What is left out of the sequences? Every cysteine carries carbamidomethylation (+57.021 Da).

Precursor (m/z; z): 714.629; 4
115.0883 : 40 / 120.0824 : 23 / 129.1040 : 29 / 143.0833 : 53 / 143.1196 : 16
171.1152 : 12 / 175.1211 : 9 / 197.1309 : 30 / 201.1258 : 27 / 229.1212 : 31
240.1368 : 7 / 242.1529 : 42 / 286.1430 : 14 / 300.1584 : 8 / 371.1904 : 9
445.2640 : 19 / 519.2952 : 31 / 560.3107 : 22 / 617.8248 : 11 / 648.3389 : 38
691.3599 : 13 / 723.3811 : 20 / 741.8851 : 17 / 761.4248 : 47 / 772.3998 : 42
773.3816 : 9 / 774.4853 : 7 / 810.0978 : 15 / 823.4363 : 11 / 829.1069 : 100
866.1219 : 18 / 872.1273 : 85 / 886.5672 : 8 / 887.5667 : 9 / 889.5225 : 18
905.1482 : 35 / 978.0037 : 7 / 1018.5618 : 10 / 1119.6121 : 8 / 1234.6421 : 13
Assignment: AAVEGLFGRPDFITFDTEKLEGSLSR, probability 99%
Modified residues: none; Calculated monoisotopic mass: 2854.4501 Da; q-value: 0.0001; Organism: Carnobacterium maltaromaticum
Peak assignments: a2 at 115.0883, imm(F) at 120.0824, b2 at 143.0833, AV-CO internal at 143.1196, AV internal at 171.1152, y1 at 175.1211, SL internal at 201.1258, VE internal at 229.1212, b3 at 242.1529, VEG internal at 286.1430, AVE internal at 300.1584, y8++ at 445.2640, y5 at 519.2952, y10++ at 560.3107, y11++ at 617.8248, y6 at 648.3389, y12++ at 691.3599, y19+++ at 723.3811, y13++ at 741.8851, y7 at 761.4248, y20+++ at 772.3998, y21+++ at 810.0978, y22+++ at 829.1069, y23+++ at 872.1273, y8 at 889.5225, y24+++ at 905.1482, y17++ at 978.0037, y9 at 1018.5618, y10 at 1119.6121, y11 at 1234.6421

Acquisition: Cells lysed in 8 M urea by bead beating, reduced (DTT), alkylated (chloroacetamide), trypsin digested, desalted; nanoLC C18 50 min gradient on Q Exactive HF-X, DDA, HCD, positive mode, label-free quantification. Sample details: material: bacterial cells; medium: meat simulation medium; time: exponential growth phase. Digest: trypsin. Fragment spectra were generated by HCD and measured on Q Exactive HF-X.